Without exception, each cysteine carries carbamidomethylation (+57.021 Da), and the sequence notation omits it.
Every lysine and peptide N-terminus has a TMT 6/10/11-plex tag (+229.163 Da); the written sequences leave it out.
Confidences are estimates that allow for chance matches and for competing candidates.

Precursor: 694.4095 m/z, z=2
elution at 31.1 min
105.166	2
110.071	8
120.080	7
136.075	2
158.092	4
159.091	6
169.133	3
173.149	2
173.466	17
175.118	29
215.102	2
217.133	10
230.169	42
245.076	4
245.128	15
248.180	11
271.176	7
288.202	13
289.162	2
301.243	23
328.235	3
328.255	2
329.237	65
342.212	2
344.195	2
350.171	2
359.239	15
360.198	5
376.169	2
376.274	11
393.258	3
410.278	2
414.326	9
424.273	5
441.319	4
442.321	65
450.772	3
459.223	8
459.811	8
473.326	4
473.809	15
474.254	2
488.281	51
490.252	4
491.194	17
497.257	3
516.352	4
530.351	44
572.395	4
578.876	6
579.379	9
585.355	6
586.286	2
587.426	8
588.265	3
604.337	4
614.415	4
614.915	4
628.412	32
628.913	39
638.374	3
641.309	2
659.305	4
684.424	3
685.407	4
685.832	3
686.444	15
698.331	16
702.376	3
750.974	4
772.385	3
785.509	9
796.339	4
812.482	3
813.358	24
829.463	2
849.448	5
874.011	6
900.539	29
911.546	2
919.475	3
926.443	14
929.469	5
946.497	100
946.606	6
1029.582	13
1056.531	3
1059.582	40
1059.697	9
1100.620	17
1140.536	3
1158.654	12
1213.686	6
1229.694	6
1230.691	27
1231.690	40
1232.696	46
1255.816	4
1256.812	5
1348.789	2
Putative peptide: VIPFVDEAIR (confidence 99%)
PTMs: only the fixed ones; Monoisotopic mass: 1386.8074 Da; Matched intensity: 52%; Cleavages seen: 9 of 9; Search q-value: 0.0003; Organism: Chaetomium thermophilum; Precursor neutral mass: 1386.804 Da
Ions assigned: {"y8": 946.497, "b2": 442.321, "b1": 329.237, "y4": 488.281, "intact tag": 230.169, "y9": 1059.582, "y1": 175.118, "b6": 900.539, "a1": 301.243, "b8": 1100.620, "y3": 359.239, "b4": 686.444, "internal PF": 245.128, "y2": 288.202, "b7": 1029.582, "internal PF-28": 217.133, "a2": 414.326, "b5": 785.509, "internal PFVD": 459.223, "F immonium": 120.080, "y2-17": 271.176, "y8-17": 929.469, "y7": 849.448, "internal PFVDEA": 659.305, "y1-17": 158.092, "internal DE": 245.076, "parent-18^2": 685.407, "y6": 702.376, "internal PFVDE": 588.265, "internal VD": 215.102, "y5-17": 586.286, "y3-17": 342.212, "internal PFV": 344.195}

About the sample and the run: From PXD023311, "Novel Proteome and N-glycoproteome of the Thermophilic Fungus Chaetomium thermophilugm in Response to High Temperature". The analysed material came from Thermochaetoides thermophila. Sample details: strain: CGMCC 3.17990; material: mycelium; medium: CCM medium; time: 3 days growth; temperature: 30, 50 and 55 °C mixed in one TMT set; fraction: 7. The peptides result from digestion with trypsin. MS instrument: Q Exactive Plus | fragmentation: HCD.